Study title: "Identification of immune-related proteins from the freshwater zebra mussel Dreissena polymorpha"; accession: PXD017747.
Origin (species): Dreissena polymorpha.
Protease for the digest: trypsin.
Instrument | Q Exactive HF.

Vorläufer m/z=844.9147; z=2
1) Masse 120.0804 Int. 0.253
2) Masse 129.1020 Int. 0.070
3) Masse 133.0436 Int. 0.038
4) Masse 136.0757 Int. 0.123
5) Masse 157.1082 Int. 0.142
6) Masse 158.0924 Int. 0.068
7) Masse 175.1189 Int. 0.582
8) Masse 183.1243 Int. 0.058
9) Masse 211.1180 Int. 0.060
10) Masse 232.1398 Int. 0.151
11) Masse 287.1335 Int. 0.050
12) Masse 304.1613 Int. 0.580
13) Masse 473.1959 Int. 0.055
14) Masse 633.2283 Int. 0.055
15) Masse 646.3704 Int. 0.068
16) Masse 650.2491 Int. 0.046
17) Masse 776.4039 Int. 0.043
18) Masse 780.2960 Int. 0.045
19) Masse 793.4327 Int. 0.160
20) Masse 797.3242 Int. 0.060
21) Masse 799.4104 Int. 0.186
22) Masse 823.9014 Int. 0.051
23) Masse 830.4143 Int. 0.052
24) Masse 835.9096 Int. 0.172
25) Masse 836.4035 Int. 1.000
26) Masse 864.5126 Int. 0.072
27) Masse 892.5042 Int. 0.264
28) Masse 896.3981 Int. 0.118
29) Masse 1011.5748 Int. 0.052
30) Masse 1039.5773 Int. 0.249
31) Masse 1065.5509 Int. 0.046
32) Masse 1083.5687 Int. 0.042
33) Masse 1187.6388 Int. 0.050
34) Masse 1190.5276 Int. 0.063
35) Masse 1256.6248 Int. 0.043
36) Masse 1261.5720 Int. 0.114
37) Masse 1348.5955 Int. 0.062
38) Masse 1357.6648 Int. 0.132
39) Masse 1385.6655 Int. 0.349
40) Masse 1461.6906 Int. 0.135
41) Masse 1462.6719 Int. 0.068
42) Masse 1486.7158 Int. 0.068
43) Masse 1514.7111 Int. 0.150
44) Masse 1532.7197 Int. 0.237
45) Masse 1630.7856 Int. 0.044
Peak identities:
836.4035 p-NH3(2+)
175.1189 y1
304.1613 y2
1385.6655 b12
892.5042 b8
120.0804 F immonium
1039.5773 b9
1532.7197 y13
835.9096 p-H2O(2+)
793.4327 b7
1514.7111 b13
157.1082 y1-H2O
1461.6906 y12
1357.6648 a12
896.3981 y7
1261.5720 y10
864.5126 a8
1486.7158 a13
158.0924 y1-NH3
646.3704 b6
1190.5276 y9
1348.5955 y11
797.3242 y6
211.1180 b2-NH3
473.1959 y4-NH3
633.2283 y5-NH3
1011.5748 a9
287.1335 y2-NH3
650.2491 y5
780.2960 y6-NH3
1256.6248 b11
776.4039 b7-NH3
133.0436 C(cam) immonium
Candidate: RALSAFFVFC(+57.02)GEER
Posterior probability: 0.99
Competing matches: none in contention
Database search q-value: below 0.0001; Taxon: Dreissena polymorpha; Order not shown by the fragments: C10-G11